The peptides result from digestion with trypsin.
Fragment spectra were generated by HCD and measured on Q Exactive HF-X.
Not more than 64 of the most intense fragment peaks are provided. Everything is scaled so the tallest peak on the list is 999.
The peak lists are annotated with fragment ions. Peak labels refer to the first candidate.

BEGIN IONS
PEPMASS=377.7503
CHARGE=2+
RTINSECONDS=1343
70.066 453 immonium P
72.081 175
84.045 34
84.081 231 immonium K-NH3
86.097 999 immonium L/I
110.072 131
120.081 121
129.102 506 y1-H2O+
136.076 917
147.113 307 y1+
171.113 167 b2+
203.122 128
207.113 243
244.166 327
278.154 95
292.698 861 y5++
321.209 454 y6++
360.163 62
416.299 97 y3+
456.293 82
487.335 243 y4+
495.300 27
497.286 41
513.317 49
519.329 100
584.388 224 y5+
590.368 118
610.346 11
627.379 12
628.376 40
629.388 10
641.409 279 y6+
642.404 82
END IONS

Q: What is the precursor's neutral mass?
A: By the relation M = (m/z − 1.00728) × 2, M is 753.486 Da.

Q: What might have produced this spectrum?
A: LGPAIRK (prob. 95%)